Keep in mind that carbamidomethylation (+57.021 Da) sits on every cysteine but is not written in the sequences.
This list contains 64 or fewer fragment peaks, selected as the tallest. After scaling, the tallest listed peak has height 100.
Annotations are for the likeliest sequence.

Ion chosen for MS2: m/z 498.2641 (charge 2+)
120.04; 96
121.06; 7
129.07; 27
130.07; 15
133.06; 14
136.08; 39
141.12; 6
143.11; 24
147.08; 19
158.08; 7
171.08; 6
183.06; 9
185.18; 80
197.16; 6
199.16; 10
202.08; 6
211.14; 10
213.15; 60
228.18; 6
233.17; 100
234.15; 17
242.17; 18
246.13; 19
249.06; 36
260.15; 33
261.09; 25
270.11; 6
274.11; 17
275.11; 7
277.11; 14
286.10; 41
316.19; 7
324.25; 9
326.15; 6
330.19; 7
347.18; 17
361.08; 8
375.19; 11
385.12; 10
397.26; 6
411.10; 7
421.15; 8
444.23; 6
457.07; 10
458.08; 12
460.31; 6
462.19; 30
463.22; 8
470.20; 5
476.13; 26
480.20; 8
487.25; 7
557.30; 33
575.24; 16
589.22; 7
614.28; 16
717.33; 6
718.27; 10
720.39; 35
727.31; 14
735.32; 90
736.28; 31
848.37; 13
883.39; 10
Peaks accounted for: 147.08 y1 +K; 234.15 y2 +S; 347.18 y3 +L; 462.19 y4 +N[Deamidated]; 575.24 y5 +L; 735.32 y6 +C; 848.37 y7 +L; 261.09 b2 +FL; 421.15 b3 +C; 129.07 y1-18; 330.19 y3-17; 444.23 y4-18; 717.33 y6-18; 718.27 y6-17; 233.17 a2; 463.22 y4 13C; 736.28 y6 13C
Top candidate: FLCLN[Deamidated]LSK
Certainty: near certain
Modifications: deamidation on N5
Elemental formula: C45H74N10O13S
Precursor error: -2.1 ppm
Intensity explained: 34%
Backbone bonds with an ion: 7 of 7
Measured neutral mass: 994.514 Da
Order not fixed by the main ion series: none

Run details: The material is from Plasmodium berghei anka. Recorded for this sample: strain: ANKA. Fragment m/z values are accurate only to about 0.5.